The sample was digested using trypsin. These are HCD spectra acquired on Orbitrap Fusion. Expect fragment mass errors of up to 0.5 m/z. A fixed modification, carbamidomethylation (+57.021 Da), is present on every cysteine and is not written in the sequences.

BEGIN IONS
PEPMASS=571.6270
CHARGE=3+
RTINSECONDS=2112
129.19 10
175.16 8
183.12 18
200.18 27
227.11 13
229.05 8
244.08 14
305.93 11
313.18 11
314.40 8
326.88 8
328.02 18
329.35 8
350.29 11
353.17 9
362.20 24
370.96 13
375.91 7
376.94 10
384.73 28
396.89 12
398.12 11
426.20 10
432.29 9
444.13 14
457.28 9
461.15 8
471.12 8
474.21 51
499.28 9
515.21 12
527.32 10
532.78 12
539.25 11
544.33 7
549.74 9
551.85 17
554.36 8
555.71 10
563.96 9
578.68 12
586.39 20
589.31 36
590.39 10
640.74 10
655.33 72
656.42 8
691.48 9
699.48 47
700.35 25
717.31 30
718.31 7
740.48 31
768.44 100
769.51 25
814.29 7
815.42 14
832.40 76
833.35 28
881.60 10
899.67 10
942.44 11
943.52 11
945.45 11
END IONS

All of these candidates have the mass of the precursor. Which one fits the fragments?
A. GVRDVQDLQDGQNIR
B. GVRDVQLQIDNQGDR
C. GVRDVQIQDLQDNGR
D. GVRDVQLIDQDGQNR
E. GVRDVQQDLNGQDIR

Pick D, GVRDVQLIDQDGQNR. Matching b and y ions: 10 for A, 11 for B, 12 for C, 14 for D and 8 for E.

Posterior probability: 0.99
Interpreted peaks:
  129.19 a2+
  175.16 y1+
  313.18 b3+
  375.91 b7-H2O++
  384.73 b7++
  432.29 b8-H2O++
  474.21 y4+
  527.32 b5+
  589.31 y5+
  590.39 y5+ isotope
  655.33 b6+
  656.42 b6+ isotope
  717.31 y6+
  718.31 y6+ isotope
  768.44 b7+
  769.51 b7+ isotope
  814.29 y7-H2O+
  832.40 y7+
  833.35 y7+ isotope
  881.60 b8+
  945.45 y8+